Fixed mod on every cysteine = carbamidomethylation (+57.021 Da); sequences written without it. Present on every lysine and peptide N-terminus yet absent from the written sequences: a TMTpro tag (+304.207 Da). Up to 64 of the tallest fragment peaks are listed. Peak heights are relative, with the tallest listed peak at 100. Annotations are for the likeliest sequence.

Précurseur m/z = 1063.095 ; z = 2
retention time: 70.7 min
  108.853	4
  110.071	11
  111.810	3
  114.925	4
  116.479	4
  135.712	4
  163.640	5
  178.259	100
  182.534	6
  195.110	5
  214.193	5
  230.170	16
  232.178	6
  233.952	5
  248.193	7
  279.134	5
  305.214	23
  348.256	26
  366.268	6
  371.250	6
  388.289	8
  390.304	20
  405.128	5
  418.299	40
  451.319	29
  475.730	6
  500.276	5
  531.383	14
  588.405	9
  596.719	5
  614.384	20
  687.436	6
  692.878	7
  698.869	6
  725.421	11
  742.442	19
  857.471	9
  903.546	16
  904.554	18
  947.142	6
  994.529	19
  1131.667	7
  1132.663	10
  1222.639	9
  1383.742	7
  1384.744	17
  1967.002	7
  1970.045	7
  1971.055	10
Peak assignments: 110.071 is immonium H, 305.214 is whole tag, 390.304 is a1, 418.299 is b1, 451.319 is y1, 531.383 is b2, 588.405 is b3, 614.384 is y2, 725.421 is y3-NH3, 742.442 is y3, 857.471 is y4, 903.546 is b6, 904.554 is b6 isotope, 994.529 is y5, 1131.667 is b8, 1222.639 is y7, 1383.742 is b10
Best match: LLGSLDIDHN[Deamidated]QYK (almost certain)
PTMs: deamidation on N10
Monoisotopic mass: 2124.1712 Da
Explained intensity: 47%
Cleavages seen: 9 of 12
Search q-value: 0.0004
Precursor neutral mass: 2124.175 Da
Stretches of unproven order: S4-D6, I7-D8

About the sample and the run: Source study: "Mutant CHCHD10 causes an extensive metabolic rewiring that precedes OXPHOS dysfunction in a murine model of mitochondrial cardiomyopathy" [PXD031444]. The sample originates from Mus musculus. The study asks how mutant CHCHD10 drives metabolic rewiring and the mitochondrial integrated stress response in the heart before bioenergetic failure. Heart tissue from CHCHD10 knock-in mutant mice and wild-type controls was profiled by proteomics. Conditions of this sample: material: heart. The protease used was trypsin. For these measurements the instrument was Orbitrap Fusion Lumos and fragmentation was done by HCD.